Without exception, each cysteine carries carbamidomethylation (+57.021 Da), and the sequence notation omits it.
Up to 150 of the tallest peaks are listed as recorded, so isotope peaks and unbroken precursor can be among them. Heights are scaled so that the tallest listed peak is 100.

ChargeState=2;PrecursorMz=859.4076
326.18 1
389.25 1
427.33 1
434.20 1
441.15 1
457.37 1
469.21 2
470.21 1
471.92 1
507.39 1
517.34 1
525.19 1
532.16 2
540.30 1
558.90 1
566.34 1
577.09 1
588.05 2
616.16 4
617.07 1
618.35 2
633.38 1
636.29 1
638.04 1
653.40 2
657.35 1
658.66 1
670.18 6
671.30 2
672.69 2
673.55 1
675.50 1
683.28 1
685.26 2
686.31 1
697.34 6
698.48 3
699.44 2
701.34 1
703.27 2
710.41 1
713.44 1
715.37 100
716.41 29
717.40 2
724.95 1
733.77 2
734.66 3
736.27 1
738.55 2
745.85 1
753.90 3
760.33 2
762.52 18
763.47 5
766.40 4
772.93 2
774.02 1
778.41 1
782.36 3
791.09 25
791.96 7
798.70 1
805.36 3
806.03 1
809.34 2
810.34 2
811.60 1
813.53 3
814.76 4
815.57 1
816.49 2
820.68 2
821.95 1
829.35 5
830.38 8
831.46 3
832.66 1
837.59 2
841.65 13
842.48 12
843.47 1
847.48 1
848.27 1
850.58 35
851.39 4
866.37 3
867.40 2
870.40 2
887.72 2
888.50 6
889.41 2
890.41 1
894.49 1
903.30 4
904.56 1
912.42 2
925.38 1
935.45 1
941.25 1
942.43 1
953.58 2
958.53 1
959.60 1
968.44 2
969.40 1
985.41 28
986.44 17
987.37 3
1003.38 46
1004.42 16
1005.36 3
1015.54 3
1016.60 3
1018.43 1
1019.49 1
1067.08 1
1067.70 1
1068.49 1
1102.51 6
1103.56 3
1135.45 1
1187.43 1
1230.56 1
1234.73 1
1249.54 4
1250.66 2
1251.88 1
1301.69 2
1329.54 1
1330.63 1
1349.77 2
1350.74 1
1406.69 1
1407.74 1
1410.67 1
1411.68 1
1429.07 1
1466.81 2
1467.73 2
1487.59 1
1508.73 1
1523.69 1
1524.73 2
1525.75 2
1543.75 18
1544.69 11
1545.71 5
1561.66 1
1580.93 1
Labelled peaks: 715.37 y6, 830.38 y7, 1015.54 y9, 1102.51 y10, 1249.54 y11, 762.52 y14(2+), 791.09 y15(2+), 616.16 b6, 760.33 b8, 1003.38 b10, 1543.75 b15, 697.34 y6-18, 985.41 b10-18, 850.58 precursor-18(2+), 617.07 b6 iso1, 698.48 y6-18 iso1, 716.41 y6 iso1, 831.46 y7 iso1, 986.44 b10-18 iso1, 1004.42 b10 iso1, 1016.60 y9 iso1, 1103.56 y10 iso1, 1250.66 y11 iso1, 1544.69 b15 iso1
Top hit: HGGGCFSGKDPTKVDR
ID confidence: confident, 99%
Modified residues: only the fixed ones
Theoretical neutral mass: 1716.8002 Da
Matched intensity: 63%
Protein match: S-adenosylmethionine synthase (metK, A6QHX0)
Protein positions: 271-286
Organism: Staphylococcus aureus
Stretches of unproven order: G3-C5, P11-D15

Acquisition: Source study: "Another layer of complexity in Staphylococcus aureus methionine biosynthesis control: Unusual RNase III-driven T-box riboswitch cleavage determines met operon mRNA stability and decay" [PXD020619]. Species of origin: Staphylococcus aureus subsp. aureus str. Newman. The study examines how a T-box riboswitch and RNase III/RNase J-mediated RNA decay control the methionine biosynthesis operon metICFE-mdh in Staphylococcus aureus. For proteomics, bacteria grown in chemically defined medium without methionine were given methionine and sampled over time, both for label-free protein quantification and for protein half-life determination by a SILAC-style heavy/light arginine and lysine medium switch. Conditions of this sample: strain: Newman; material: cells; medium: chemically defined medium without methionine; treatment: methionine addition after methionine deprivation; dose: 10 mM methionine; time: 240 min after methionine addition; method: Orbitrap Elite, label-free. Proteolysis: trypsin. Fragmentation method: CID. Fragment m/z values are accurate only to about 0.5.